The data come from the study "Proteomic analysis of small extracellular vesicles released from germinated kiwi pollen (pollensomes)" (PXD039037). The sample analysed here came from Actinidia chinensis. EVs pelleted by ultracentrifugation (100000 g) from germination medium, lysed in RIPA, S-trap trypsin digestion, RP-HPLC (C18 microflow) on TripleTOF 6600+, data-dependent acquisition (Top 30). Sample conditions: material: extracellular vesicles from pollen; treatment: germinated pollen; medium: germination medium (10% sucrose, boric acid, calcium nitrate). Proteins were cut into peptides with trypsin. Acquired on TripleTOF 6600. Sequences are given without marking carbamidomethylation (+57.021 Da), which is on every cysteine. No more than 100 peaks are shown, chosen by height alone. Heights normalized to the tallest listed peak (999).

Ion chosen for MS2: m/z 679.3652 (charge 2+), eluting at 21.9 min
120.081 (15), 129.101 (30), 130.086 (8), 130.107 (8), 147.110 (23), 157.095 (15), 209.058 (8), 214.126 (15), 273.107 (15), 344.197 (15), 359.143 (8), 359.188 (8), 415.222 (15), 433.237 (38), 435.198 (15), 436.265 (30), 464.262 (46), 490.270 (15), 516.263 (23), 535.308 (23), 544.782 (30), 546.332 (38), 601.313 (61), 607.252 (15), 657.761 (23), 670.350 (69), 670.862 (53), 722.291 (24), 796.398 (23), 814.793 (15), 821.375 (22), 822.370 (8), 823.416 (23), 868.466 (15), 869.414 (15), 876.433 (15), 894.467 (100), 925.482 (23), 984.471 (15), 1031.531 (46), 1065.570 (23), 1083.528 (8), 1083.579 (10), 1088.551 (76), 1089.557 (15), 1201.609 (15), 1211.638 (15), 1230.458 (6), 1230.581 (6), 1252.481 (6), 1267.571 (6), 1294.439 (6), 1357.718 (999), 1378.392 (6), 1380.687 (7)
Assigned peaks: [(147.110, "y1"), (433.237, "y4"), (546.332, "y5"), (823.416, "y7"), (894.467, "y8"), (1031.531, "y9"), (516.263, "y9^2"), (1088.551, "y10"), (544.782, "y10^2"), (1201.609, "y11"), (601.313, "y11^2"), (157.095, "b2"), (464.262, "b5"), (535.308, "b6"), (925.482, "b9"), (1211.638, "b12"), (130.086, "y1-NH3"), (359.188, "y3-NH3"), (415.222, "y4-H2O"), (129.101, "a2"), (436.265, "a5"), (670.350, "prec-H2O^2"), (670.862, "prec-NH3^2"), (1357.718, "prec"), (1089.557, "y10+i")]
Call: GVIGHAYNIGTQK
Match confidence: 0.99
Modified residues: none; Elemental formula: C60H96N18O18; Monoisotopic mass: 1356.7150 Da; Bonds covered: 8 of 12; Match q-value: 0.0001; Organism: Actinidia chinensis; Precursor neutral mass: 1356.716 Da